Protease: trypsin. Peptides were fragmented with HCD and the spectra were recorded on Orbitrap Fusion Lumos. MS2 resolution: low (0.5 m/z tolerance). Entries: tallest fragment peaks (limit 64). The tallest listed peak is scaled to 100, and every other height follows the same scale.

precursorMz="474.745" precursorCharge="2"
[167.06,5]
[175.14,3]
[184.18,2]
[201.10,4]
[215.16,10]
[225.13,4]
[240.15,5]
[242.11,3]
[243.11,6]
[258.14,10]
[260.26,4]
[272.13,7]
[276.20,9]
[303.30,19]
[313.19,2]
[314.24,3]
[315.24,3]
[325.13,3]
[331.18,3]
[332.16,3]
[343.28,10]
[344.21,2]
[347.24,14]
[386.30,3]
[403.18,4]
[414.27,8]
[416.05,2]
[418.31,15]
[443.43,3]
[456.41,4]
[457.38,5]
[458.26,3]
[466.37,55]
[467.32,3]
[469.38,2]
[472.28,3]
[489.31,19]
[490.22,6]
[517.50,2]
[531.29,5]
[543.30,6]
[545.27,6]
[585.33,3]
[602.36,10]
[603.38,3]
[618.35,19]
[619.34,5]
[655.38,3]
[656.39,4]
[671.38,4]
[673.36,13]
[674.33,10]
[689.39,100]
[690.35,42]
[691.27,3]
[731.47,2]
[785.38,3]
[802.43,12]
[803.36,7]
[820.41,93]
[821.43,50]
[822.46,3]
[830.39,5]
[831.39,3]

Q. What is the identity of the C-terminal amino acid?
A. Residue: lysine (K).

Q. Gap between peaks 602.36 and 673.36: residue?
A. The residue mass of alanine (A) is 71.04, which matches the gap of 71.00.

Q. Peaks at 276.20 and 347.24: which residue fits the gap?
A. Spacing 71.04 -> alanine (A), residue mass 71.04.

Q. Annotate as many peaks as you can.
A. 276.20 [y2 +EK]; 347.24 [y3 +A]; 418.31 [y4 +A]; 489.31 [y5 +A]; 618.35 [y6 +E]; 689.39 [y7 +A]; 820.41 [y8 +M]; 260.26 [b2 +KM]; 331.18 [b3 +A]; 531.29 [b5 +EA]; 602.36 [b6 +A]; 673.36 [b7 +A]; 802.43 [b8 +E]; 258.14 [y2-H2O]; 472.28 [y5-NH3]; 671.38 [y7-H2O]; 242.11 [b2-H2O]; 243.11 [b2-NH3]; 313.19 [b3-H2O]; 314.24 [b3-NH3]; 585.33 [b6-NH3]; 655.38 [b7-H2O]; 656.39 [b7-NH3]; 785.38 [b8-NH3]; 303.30 [a3]; 490.22 [y5 isotope]; 603.38 [b6 isotope]; 619.34 [y6 isotope]; 690.35 [y7 isotope]; 821.43 [y8 isotope]

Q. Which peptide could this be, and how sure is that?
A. KMAEAAAEK
Estimated confidence: high, 99%
Also possible: nothing close